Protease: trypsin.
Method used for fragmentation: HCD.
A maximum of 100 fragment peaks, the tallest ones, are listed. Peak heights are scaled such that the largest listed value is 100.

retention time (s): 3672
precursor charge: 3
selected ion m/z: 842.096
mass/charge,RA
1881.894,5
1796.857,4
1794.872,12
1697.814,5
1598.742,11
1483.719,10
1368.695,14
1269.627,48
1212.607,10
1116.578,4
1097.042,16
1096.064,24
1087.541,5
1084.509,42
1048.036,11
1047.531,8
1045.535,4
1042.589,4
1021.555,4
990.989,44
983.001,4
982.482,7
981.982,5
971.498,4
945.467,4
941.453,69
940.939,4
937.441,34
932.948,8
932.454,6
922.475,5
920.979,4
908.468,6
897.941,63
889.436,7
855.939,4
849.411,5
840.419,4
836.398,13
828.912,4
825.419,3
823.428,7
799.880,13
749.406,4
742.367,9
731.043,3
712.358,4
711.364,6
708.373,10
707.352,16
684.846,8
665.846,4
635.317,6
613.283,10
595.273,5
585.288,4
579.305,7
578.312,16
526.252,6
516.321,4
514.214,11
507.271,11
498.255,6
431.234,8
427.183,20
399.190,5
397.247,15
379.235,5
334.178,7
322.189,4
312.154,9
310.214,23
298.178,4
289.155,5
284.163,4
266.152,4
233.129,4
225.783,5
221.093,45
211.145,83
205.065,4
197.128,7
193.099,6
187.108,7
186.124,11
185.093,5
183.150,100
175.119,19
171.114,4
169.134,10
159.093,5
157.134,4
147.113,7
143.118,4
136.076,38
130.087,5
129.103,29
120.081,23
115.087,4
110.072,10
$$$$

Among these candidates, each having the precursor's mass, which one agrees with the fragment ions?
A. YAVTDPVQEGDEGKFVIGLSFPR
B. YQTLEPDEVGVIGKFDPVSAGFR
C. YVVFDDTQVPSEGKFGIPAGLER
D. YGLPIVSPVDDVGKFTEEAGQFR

Best fit: D
Matched fragment ions of the b and y series: 4 for A, 3 for B, 1 for C and 29 for D.

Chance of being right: 99%
Peak assignments:
175.119  y1
322.189  y2
507.271  y4
578.312  y5
707.352  y6
836.398  y7
937.441  y8
1084.509  y9
1212.607  y10
1269.627  y11
635.317  y11²⁺
1368.695  y12
684.846  y12²⁺
1483.719  y13
742.367  y13²⁺
1598.742  y14
799.880  y14²⁺
1697.814  y15
849.411  y15²⁺
1794.872  y16
897.941  y16²⁺
1881.894  y17
941.453  y17²⁺
990.989  y18²⁺
1047.531  y19²⁺
1096.064  y20²⁺
731.043  y20³⁺
221.093  b2
334.178  b3
431.234  b4
840.419  y15-H2O²⁺
889.436  y16-NH3²⁺
932.454  y17-H2O²⁺
932.948  y17-NH3²⁺
981.982  y18-H2O²⁺
982.482  y18-NH3²⁺
1087.541  y20-NH3²⁺
193.099  a2
143.118  internal GL-CO
169.134  internal PV-CO
171.114  internal GL
183.150  internal LP-CO
185.093  internal SP
186.124  internal GK
187.108  internal VS
197.128  internal PV
211.145  internal LP
266.152  internal VSP-H2O
284.163  internal VSP
310.214  internal PIV
312.154  internal PVD
397.247  internal PIVS
399.190  internal SPVD
427.183  internal PVDD
526.252  internal PVDDV
120.081  imm. F
136.076  imm. Y
1048.036  y19²⁺ M+1